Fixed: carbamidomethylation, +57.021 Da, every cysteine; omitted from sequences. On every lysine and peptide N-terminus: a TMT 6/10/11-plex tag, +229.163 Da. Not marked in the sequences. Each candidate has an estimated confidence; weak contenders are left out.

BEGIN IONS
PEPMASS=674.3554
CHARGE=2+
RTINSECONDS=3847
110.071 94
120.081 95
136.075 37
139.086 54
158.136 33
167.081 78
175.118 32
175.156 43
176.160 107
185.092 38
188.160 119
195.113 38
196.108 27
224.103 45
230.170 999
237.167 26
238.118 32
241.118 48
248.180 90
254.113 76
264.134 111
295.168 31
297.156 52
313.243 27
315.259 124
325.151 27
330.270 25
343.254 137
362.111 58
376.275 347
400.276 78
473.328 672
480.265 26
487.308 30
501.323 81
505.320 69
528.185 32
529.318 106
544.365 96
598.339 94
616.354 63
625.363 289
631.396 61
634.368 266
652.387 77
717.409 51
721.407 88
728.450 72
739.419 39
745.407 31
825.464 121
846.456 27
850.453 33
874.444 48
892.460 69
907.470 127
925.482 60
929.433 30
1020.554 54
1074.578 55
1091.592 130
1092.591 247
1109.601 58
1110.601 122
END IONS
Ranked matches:
1. LGES[+79.9663]FEK (confidence 90%)
Chemical formula: C52[13C]8H97N10[15N]2O20P; Theoretical neutral mass: 1346.6889 Da; Precursor error: +5.5 ppm; Matched intensity: 44%; Measured neutral mass: 1346.696 Da; Order not shown by the fragments: none
Ions assigned: 120.081 = immonium F, 230.170 = tag ion, 315.259 = a1, 343.254 = b1, 376.275 = y1, 400.276 = b2, 487.308 = y2-18, 501.323 = a3, 505.320 = y2, 529.318 = b3, 598.339 = b4-98, 625.363 = parent-98^2, 652.387 = y3, 721.407 = y4-98, 745.407 = b5-98, 850.453 = y5-98, 874.444 = b6-98, 907.470 = y6-98

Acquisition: Organism(s): Homo sapiens. Recorded for this sample: strain: KKU-100; material: biliary tract cancer cells; extract: IMAC phosphopeptide enrichment. Cleavage enzyme: trypsin. Instrument: Q Exactive.